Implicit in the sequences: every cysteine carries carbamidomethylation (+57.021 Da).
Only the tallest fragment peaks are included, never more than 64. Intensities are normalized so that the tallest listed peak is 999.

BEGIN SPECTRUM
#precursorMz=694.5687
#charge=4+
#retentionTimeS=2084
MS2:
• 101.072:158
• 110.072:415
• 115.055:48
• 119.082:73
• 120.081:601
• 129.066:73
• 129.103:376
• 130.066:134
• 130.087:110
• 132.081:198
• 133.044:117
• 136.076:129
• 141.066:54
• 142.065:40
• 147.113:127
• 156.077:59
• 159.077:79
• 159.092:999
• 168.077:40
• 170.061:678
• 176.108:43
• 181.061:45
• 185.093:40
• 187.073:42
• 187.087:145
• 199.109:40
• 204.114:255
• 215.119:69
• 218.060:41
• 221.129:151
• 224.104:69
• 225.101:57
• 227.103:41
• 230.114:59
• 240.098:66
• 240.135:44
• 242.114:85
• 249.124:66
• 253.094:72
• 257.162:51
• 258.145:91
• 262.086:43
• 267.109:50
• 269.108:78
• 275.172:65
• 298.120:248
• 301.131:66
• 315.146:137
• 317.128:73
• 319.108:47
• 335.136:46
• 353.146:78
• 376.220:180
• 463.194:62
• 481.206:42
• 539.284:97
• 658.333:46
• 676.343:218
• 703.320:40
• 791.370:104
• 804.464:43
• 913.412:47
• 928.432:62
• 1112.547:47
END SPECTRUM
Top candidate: WQQGTTFTCGVMHEALHN[Deamidated]HYTQK 90%
Theoretical neutral mass: 2774.2330 Da
Share of listed intensity explained: 66%
Backbone bonds with an ion: 10 of 22
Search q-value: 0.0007
Protein match: Immunoglobulin gamma 1 heavy chain constant region (IGHC1, Q95M34)
Residues: 307-329
Organism: Equus caballus
Measured neutral mass: 2774.246 Da
Residues the ladder does not order: W1-Q2, Q3-T8, C9-E14, A15-L16
Peaks accounted for:
147.11	y1+
275.17	y2+
376.22	y3+
539.28	y4+
676.34	y5+
791.37	y6+
928.43	y7+
1112.55	y9+
913.41	y15++
315.15	b2+
129.10	y1-H2O+
130.09	y1-NH3+
257.16	y2-H2O+
258.15	y2-NH3+
658.33	y5-H2O+
298.12	b2-NH3+
141.07	internal GT-H2O
159.08	internal GT
218.06	internal CG
221.13	internal TF-CO
230.11	internal TQ
249.12	internal TF
253.09	internal HN[Deamidated]
262.09	internal TC
267.11	internal HE
269.11	internal MH
301.13	internal HY
317.13	internal CGV
319.11	internal TCG
101.07	imm(Q)
110.07	imm(H)
120.08	imm(F)
133.04	imm(C(cam))
136.08	imm(Y)
159.09	imm(W)

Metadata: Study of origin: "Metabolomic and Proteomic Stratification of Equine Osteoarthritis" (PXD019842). The material is from Equus caballus. Sample conditions: material: synovial fluid; extract: native (no depletion). The sample was digested using trypsin. These spectra were measured on Q Exactive.